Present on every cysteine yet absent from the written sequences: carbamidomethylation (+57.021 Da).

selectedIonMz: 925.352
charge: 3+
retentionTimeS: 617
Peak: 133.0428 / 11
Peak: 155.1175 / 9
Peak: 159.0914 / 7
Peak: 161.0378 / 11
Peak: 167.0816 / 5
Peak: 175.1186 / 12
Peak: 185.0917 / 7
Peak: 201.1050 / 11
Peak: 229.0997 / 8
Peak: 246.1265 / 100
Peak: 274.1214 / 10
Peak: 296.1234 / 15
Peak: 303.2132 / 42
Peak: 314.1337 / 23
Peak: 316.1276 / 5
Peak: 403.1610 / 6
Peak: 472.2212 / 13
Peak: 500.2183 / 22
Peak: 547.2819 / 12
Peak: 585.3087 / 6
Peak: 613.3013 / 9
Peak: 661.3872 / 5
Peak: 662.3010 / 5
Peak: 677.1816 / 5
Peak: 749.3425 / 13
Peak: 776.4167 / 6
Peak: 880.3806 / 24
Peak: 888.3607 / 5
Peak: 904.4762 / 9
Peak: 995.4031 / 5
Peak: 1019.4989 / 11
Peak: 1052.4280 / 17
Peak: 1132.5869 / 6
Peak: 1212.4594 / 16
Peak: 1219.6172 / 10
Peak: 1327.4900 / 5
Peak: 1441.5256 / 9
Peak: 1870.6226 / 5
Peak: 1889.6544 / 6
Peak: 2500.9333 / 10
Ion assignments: 175.12 y1 +R | 303.21 y2 +K | 547.28 y4 +ED | 749.34 y6 +SD | 880.38 y7 +M | 995.40 y8 +D | 1052.43 y9 +G | 1212.46 y10 +C | 1327.49 y11 +D | 1441.53 y12 +N | 2500.93 y21 | 274.12 b2 +CI | 1870.62 y16-H2O | 133.04 a1 | 246.13 a2 | 167.08 int. PS-H2O | 185.09 int. PS | 296.12 int. PSE-H2O | 314.13 int. PSE | 316.13 int. EW | 403.16 int. SEW | 159.09 W immonium
Top candidate: CIPSEWICDGDNDCGDMSDEDKR
How sure: confident, 99%
Mods: only the fixed ones | Calculated monoisotopic mass: 2773.0360 Da | Neutral mass: 2773.034 Da | Stretches of unproven order: C1-I2, P3-D11, S18-D19, E20-D21

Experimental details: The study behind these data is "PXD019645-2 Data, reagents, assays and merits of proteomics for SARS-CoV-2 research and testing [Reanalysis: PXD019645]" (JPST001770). The study provides deep-scale proteomes of cell lines used in SARS-CoV-2 research (Calu-3, Caco-2, ACE2-transfected A549 and Vero E6) and follows proteome changes in Vero E6 cells on viral infection. It also builds spectral libraries for DIA and PRM assays of SARS-CoV-2 proteins. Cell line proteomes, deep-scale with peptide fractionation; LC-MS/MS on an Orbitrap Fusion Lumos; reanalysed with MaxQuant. Cleaved with trypsin. MS instrument: Orbitrap Fusion Lumos.